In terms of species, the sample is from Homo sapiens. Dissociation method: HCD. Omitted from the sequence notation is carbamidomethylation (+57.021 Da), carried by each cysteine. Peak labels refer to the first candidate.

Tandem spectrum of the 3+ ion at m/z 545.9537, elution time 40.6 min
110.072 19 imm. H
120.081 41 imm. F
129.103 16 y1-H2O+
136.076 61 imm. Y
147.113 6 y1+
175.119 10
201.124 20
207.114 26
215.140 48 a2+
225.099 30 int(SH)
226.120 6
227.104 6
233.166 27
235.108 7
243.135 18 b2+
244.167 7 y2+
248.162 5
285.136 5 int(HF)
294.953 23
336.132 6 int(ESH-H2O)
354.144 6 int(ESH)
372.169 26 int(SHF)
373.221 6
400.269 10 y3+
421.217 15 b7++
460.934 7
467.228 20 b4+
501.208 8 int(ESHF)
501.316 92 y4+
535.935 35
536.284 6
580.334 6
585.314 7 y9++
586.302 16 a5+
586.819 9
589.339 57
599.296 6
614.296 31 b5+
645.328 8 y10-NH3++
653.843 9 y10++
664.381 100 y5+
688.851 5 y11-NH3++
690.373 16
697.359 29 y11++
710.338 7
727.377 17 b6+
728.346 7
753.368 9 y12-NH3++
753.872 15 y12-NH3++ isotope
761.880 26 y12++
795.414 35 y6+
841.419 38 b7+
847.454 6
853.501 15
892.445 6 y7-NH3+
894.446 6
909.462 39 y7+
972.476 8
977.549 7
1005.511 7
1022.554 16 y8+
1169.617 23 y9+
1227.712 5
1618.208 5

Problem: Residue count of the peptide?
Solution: 13 residues.

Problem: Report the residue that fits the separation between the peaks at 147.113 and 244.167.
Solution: Difference 97.054, in line with proline (P) (residue mass 97.053).

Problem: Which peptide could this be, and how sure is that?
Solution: IESHFINMYTRPK - 99%

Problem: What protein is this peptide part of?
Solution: Cilia- and flagella-associated protein 47 (CFAP47, Q6ZTR5), residues 1807 to 1819.

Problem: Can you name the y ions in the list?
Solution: y1, y2, y3, y4, y5, y6, y7, y8, y9, y10, y11 and y12.

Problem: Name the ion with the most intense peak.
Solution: The annotation at m/z 664.381 is y5+, which stands for the last 5 residues (YTRPK), charge 1+.

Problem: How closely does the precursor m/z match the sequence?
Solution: m/z (calc) = 545.9486; error = +9.4 ppm.